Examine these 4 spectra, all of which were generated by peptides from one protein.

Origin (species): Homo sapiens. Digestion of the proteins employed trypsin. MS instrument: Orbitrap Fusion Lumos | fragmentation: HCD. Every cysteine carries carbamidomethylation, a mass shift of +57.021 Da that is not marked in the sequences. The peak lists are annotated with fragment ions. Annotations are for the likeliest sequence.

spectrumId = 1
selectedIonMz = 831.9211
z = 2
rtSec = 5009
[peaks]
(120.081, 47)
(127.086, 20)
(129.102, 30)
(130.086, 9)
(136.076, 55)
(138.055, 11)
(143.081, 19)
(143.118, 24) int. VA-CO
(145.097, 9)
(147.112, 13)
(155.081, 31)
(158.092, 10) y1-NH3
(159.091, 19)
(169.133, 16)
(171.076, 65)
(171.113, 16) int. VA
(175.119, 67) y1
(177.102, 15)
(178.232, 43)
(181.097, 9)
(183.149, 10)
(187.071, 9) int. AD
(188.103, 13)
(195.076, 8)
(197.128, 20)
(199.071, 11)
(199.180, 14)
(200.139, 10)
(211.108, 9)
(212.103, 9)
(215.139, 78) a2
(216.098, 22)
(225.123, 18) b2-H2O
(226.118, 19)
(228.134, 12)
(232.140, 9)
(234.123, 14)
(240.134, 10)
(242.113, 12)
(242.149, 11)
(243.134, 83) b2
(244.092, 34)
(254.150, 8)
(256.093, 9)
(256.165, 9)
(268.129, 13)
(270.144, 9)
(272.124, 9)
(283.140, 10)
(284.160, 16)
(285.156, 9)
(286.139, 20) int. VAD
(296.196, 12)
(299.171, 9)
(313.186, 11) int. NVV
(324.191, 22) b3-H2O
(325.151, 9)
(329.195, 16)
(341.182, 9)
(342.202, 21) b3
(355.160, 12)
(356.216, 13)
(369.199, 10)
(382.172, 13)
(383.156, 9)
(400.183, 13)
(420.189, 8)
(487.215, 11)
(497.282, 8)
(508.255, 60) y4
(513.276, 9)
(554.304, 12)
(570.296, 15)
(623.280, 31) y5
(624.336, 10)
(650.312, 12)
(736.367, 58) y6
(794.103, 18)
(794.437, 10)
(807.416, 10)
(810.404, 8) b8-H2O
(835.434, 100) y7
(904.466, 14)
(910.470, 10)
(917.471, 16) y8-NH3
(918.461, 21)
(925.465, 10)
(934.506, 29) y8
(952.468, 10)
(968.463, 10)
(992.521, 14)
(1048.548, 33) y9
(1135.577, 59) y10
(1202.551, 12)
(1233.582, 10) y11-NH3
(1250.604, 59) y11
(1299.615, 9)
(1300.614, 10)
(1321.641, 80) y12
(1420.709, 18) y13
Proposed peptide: ELVADSNVVLDTTMR
Conf.: 99%

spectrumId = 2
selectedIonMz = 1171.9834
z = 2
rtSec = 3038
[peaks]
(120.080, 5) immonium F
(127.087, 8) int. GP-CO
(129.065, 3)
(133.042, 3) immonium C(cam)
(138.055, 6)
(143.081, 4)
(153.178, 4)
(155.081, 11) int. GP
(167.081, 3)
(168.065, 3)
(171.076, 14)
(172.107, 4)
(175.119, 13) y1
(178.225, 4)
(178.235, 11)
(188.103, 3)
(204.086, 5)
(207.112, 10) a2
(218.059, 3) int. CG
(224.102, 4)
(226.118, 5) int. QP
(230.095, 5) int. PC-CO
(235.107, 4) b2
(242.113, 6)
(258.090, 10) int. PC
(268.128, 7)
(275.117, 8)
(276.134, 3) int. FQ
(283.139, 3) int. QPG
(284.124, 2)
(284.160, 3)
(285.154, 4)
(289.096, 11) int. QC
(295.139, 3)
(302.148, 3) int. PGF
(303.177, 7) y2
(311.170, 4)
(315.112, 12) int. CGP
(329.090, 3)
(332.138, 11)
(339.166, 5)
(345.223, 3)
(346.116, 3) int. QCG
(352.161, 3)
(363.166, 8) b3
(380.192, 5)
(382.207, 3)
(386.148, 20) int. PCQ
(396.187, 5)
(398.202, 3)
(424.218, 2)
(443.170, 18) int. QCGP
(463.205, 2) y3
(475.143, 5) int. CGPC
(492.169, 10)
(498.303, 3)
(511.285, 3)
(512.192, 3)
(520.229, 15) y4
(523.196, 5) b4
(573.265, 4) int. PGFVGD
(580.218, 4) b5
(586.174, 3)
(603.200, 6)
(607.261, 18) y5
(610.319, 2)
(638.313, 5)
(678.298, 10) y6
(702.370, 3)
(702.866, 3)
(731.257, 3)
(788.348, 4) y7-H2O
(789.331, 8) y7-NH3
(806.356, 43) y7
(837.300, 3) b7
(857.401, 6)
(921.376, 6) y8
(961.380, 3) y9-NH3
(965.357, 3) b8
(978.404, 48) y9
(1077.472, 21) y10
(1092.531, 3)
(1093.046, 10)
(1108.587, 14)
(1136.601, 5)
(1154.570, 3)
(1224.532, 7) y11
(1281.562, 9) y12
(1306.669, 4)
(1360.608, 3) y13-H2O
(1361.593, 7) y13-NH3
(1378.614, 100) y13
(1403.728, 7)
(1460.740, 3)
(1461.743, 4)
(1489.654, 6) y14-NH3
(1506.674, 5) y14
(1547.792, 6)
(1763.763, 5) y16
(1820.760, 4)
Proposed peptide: SFQCGPCQPGFVGDQASGCQR
Conf.: 99%

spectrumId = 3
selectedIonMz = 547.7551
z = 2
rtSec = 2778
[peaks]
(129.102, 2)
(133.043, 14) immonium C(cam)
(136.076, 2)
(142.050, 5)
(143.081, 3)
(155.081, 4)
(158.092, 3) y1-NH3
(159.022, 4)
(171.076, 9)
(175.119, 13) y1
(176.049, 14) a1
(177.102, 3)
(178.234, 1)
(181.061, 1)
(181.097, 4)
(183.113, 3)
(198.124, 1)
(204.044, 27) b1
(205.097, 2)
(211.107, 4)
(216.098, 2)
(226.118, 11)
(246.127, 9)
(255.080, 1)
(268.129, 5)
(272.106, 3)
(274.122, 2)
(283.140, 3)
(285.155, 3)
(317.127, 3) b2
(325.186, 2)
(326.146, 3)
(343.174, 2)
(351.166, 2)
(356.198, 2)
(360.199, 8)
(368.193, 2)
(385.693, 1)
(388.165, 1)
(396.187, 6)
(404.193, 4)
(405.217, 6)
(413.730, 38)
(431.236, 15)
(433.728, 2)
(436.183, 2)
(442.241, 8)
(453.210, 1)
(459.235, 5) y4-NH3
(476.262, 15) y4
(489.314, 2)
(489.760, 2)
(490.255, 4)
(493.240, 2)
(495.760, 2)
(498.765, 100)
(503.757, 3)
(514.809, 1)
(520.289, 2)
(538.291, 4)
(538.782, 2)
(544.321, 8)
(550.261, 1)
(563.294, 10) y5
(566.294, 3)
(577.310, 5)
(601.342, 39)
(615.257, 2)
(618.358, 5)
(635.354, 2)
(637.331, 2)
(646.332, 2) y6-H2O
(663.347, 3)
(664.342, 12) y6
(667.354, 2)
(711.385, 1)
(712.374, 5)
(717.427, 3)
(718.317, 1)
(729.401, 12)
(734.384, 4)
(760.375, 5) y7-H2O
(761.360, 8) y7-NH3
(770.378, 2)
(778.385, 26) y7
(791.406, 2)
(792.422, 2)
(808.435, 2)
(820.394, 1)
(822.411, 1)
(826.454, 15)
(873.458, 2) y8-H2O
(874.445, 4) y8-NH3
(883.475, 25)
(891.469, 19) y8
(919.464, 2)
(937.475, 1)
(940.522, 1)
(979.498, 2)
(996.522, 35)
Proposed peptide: [+43.0058]-CINTSPGFR
Conf.: 90%

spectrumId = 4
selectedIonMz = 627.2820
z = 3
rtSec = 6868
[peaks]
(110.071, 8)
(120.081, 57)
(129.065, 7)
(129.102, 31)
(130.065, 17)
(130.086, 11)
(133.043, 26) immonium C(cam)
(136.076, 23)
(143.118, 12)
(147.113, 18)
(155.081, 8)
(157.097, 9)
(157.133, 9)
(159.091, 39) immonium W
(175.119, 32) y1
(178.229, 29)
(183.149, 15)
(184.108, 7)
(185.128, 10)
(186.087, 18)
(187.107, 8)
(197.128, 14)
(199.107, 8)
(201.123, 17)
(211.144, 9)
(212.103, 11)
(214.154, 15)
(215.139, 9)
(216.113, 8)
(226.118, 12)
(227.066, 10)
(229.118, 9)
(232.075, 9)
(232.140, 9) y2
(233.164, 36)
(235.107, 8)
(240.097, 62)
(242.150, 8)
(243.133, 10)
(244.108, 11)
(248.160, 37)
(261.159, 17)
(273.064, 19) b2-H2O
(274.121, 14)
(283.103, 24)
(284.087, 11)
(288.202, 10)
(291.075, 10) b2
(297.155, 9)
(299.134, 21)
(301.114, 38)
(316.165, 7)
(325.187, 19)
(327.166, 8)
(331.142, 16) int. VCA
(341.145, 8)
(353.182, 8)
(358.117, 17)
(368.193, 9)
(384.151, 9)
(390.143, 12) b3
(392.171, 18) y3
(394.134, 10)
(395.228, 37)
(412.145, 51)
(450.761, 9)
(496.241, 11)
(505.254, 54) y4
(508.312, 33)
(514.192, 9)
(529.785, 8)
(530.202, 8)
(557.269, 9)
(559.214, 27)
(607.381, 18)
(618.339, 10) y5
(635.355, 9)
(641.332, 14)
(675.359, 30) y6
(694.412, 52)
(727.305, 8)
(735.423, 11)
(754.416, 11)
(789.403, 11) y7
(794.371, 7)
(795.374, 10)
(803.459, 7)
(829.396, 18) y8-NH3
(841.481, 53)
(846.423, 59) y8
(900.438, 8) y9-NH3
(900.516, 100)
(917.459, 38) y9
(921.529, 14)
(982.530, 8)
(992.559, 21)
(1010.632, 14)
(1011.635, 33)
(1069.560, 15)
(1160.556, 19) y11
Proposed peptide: [+43.0058]-SCVCAVGWAGNGILCGR
Conf.: 90%

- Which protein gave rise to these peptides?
  Cartilage oligomeric matrix protein (COMP, P49747).

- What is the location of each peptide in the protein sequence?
  CINTSPGFR (142-150), SFQCGPCQPGFVGDQASGCQR (203-223), SCVCAVGWAGNGILCGR (252-268), ELVADSNVVLDTTMR (704-718).

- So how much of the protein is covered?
  62 of 757 residues, which is 8%.